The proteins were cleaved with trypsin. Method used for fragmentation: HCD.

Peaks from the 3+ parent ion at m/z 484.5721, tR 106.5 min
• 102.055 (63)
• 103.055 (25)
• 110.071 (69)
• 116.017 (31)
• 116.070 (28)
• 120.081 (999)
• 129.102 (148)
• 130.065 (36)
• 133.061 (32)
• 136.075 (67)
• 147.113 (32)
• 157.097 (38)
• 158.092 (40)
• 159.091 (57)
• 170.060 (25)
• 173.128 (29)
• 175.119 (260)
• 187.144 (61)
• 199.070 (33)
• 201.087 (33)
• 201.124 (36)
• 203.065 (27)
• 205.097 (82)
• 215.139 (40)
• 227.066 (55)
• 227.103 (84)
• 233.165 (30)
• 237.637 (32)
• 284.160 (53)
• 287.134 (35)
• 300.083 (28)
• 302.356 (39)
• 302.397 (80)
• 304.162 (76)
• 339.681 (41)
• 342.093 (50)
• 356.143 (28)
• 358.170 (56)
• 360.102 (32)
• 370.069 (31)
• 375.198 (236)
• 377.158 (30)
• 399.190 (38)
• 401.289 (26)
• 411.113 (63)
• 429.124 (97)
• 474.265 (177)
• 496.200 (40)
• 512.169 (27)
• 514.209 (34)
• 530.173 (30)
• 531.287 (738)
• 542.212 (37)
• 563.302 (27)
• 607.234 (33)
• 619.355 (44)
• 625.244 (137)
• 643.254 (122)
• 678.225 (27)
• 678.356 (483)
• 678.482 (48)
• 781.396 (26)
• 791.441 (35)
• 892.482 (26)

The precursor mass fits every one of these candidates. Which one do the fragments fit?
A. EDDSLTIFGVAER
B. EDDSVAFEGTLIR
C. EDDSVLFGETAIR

Best fit: A
Matches (b and y ions) = 11 for A, 3 for B and 2 for C.

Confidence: confident, 99%
What each peak is:
- 102.055: a1
- 120.081: imm(F)
- 129.102: GV-CO internal
- 157.097: GV internal
- 158.092: y1-NH3
- 173.128: SL-CO internal
- 175.119: y1
- 187.144: LT-CO internal
- 201.087: AE internal
- 201.124: SL internal
- 203.065: DS internal
- 205.097: FG internal
- 215.139: LT internal
- 227.066: b2-H2O
- 237.637: y4^2
- 287.134: y2-NH3
- 304.162: y2
- 339.681: y6^2
- 342.093: b3-H2O
- 358.170: y3-NH3
- 360.102: b3
- 375.198: y3
- 429.124: b4-H2O
- 474.265: y4
- 531.287: y5
- 542.212: b5-H2O
- 643.254: b6-H2O
- 678.356: y6
- 791.441: y7
- 892.482: y8